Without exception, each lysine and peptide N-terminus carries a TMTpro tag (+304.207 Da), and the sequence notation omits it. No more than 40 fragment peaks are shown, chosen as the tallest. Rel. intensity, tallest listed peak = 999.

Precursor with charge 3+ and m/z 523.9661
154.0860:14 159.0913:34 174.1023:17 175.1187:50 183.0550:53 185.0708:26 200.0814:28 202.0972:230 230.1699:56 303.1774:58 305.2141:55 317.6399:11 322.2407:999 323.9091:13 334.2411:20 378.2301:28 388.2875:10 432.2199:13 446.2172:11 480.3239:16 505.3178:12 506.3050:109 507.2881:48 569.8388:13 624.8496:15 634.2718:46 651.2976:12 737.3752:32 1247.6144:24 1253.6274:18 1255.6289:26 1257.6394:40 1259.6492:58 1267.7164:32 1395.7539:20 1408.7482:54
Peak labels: y1 (175.1187), y2 (303.1774), y3 (432.2199), b4++ (505.3178), b5++ (569.8388), b6 (1267.7164), cleaved tag (305.2141)
Candidate peptides:
#1 NTGKEEQR [fairly high, 90%]
Modifications: only the fixed ones | Formula: C53[13C]14H114N16[15N]4O22 | Calculated monoisotopic mass: 1568.8768 Da | Precursor mass error: -0.2 ppm | Intensity explained: 10% | Backbone bonds with an ion: 4 of 7 | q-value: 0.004 | From protein: Ribonucleoside-diphosphate reductase large subunit (Rrm1, P07742) | Taxon: Mus musculus | Measured neutral mass: 1568.876 Da | Residues the ladder does not order: N1-K4

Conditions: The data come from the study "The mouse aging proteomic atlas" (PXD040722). Derived from Mus musculus. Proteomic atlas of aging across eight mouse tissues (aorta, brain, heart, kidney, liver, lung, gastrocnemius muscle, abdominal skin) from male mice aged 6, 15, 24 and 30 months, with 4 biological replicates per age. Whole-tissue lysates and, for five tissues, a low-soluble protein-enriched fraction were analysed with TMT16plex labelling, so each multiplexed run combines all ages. The sample: strain: C57BL/6J; genotype: wild type; mixed in run: ages 6, 15, 24 and 30 months. Digestion of the proteins employed trypsin. Which instrument? Orbitrap Fusion Lumos.